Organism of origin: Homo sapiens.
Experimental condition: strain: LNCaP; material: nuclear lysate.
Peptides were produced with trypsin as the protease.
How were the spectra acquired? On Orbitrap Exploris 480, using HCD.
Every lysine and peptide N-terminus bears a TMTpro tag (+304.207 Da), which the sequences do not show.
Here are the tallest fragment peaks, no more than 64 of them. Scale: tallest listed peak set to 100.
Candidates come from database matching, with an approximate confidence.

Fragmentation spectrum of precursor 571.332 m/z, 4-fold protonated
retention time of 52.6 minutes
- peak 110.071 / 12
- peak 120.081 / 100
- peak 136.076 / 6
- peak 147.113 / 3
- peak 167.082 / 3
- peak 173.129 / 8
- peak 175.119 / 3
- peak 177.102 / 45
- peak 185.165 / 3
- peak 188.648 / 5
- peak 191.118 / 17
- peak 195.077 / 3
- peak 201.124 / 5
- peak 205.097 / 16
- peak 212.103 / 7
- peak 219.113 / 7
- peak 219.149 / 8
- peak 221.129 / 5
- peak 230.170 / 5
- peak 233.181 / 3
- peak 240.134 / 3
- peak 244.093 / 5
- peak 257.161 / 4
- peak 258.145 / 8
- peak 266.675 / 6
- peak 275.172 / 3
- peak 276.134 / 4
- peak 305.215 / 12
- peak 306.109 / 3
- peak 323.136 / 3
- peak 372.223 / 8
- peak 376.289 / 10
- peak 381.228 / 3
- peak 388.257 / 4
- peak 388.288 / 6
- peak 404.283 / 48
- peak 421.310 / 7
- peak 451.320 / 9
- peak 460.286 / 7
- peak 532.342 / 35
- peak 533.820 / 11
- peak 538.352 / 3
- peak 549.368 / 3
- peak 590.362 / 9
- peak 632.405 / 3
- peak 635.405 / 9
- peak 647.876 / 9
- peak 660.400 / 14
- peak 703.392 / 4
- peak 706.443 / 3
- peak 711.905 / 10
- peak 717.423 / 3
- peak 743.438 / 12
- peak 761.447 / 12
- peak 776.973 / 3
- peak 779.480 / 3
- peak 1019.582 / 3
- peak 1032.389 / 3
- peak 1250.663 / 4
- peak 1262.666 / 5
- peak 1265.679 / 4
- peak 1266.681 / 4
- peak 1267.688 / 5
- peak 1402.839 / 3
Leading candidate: VQQTVQDLFGRAPSK, 99%
Formula: C89[13C]14H170N24[15N]4O29 | Theoretical neutral mass: 2281.3040 Da | Intensity explained: 67% | Bond coverage: 13 of 14 | Source protein: Stress-70 protein, mitochondrial (HSPA9, P38646) | Position in protein: 395-409 | Species: Homo sapiens | Precursor neutral mass: 2281.299 Da | Order taken from the database: G10-R11
Peak annotations: 451.320 y1; 538.352 y2; 635.405 y3; 706.443 y4; 460.286 y6^2; 533.820 y7^2; 590.362 y8^2; 647.876 y9^2; 711.905 y10^2; 404.283 b1; 532.342 b2; 660.400 b3; 761.447 b4; 703.392 y10-17^2; 743.438 b4-18; 376.289 a1; 632.405 a3; 173.129 TV-28 internal; 177.102 FG-28 internal; 201.124 TV internal; 205.097 FG internal; 244.093 QD internal; 120.081 immonium F; 305.215 tag ion